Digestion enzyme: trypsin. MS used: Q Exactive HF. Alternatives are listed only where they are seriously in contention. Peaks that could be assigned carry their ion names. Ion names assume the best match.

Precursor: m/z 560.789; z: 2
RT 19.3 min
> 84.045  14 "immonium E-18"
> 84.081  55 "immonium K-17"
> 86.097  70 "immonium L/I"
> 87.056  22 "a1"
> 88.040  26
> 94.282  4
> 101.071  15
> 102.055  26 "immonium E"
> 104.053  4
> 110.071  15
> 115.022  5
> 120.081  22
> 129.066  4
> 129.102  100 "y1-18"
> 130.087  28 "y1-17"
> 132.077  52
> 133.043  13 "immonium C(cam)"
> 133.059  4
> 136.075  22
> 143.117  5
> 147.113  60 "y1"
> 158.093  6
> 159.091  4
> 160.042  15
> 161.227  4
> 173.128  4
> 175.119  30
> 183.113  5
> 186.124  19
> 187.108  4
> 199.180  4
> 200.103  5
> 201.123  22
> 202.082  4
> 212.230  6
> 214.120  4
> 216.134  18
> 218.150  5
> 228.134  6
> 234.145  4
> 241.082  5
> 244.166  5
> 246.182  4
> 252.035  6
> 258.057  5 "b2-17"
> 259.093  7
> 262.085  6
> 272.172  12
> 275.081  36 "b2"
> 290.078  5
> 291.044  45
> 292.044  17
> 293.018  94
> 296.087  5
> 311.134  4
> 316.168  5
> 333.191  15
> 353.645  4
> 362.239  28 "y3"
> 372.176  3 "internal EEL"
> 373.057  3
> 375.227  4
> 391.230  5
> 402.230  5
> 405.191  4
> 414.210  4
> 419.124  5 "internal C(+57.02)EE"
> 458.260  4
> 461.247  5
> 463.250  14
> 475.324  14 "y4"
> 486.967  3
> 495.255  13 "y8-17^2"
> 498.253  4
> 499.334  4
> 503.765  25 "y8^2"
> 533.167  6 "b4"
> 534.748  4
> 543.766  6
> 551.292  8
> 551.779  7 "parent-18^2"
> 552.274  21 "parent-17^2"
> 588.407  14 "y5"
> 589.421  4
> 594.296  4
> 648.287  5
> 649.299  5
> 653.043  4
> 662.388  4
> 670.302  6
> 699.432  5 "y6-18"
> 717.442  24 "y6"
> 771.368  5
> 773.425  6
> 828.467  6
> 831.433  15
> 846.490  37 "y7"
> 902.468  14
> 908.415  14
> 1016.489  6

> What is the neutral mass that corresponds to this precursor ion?
Subtract 1.00728 from the m/z and multiply the result by 2: 1119.563 Da.

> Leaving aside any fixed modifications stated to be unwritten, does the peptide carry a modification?
Reportable modification: yes; carbamidomethylation on C2.

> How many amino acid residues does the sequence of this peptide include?
A total of 9 residues.

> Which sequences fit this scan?
1. NC(+57.02)EELLSKK 99%

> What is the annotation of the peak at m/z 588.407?
The ion observed at m/z 588.407 is y5. It represents the last 5 residues (LLSKK), charge 1+.

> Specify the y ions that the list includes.
y1, y3, y4, y5, y6, y7 and y8.